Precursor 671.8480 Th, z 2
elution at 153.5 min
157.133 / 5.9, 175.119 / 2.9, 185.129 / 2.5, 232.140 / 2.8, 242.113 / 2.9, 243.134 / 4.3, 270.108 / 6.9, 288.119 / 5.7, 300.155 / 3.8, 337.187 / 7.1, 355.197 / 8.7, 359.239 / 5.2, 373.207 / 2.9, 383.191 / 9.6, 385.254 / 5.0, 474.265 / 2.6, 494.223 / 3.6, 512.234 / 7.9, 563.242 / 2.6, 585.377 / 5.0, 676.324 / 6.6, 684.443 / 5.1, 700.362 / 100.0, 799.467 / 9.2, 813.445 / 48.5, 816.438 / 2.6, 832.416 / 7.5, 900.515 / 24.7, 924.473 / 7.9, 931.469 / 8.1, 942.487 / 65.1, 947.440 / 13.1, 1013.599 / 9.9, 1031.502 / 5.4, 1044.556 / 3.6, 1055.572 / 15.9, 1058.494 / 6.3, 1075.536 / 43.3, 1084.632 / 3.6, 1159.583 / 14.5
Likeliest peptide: EGTIELPEDLAR (0.99)
Chemical formula: C57H95N15O22
Theoretical neutral mass: 1341.6776 Da
Precursor error: +2.9 ppm
Bonds covered: 7 of 11
Precursor neutral mass: 1341.681 Da
Residues whose order the peaks leave open: E1-T3, P7-E8, L10-A11
Fragment ions:
- 175.119: y1 +R
- 359.239: y3 +LA
- 474.265: y4 +D
- 700.362: y6 +PE
- 813.445: y7 +L
- 942.487: y8 +E
- 1055.572: y9 +I
- 288.119: b3 +EGT
- 924.473: y8-H2O
- 270.108: b3-H2O
- 383.191: b4-H2O
- 512.234: b5-H2O
- 157.133: LA-CO internal
- 185.129: LA internal
- 243.134: IE internal
- 300.155: DLA internal

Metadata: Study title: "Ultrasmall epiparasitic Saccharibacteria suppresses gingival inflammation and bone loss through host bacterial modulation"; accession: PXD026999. The sample originates from Schaalia odontolytica. Sample details: material: cell wall; medium: brain heart infusion (BHI) broth; time: 24 h growth; extract: mutanolysin-released cell wall proteins. The digest was prepared with trypsin. MS/MS acquired on Orbitrap Fusion.